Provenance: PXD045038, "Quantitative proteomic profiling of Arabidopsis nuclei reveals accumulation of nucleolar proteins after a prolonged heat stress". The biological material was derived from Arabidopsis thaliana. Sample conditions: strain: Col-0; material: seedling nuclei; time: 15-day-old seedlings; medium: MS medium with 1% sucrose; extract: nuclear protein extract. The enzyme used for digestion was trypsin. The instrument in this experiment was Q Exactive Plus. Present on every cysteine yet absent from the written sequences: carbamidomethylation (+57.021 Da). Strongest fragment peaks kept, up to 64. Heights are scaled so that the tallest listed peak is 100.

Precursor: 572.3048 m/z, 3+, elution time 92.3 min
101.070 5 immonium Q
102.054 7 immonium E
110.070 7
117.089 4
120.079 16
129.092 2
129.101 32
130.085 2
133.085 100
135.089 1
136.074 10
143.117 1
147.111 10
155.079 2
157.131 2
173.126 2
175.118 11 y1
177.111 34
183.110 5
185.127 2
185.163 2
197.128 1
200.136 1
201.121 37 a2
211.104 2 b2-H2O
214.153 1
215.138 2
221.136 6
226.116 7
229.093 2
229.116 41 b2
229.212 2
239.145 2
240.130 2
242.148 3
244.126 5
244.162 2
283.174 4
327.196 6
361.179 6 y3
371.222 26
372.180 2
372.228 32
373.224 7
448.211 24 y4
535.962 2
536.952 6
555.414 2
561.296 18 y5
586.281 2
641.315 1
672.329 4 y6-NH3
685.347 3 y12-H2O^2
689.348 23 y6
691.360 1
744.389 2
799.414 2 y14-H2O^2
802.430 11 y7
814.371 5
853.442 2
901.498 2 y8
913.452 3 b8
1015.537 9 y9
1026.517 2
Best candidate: VEVEDKNVLQISGER (99%)
Calculated monoisotopic mass: 1713.8897 Da | Mass error: +1.7 ppm | Neutral mass: 1713.893 Da